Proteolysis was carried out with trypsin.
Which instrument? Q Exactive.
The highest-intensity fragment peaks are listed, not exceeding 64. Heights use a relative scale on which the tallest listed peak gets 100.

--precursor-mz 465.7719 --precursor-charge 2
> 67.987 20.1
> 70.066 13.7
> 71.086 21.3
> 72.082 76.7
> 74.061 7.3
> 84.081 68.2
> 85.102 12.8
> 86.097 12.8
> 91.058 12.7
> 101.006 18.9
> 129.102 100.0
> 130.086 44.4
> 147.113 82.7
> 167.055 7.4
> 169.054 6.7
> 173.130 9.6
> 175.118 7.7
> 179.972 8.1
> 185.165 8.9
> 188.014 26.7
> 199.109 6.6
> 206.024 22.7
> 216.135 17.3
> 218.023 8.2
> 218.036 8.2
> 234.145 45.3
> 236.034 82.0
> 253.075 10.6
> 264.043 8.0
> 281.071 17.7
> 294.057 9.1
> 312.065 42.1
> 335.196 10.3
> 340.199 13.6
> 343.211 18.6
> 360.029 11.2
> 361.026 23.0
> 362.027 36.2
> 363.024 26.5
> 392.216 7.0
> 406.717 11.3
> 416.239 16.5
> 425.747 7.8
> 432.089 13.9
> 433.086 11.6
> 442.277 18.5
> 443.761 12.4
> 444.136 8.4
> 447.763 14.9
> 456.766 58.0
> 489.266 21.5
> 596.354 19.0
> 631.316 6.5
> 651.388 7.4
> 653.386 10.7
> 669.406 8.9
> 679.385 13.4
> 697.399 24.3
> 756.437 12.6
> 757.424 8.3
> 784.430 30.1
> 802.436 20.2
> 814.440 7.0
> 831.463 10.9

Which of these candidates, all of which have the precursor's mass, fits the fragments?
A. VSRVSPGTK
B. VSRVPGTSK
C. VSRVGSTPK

B
b and y ions that find a matching peak: 7 for A, 12 for B and 7 for C.

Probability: 0.99
Fragment annotation: 129.102 = y1-H2O; 147.113 = y1; 72.082 = V immonium; 84.081 = K-NH3 immonium; 456.766 = prec-H2O++; 234.145 = y2; 130.086 = y1-NH3; 784.430 = b8; 697.399 = b7; 489.266 = y5; 596.354 = b6; 343.211 = b3; 442.277 = b4; 216.135 = y2-H2O; 416.239 = y8++; 70.066 = P immonium; 340.199 = b7-H2O++; 679.385 = b7-H2O; 756.437 = a8; 831.463 = y8; 335.196 = y3; 669.406 = a7; 74.061 = T immonium; 392.216 = y4; 814.440 = y8-NH3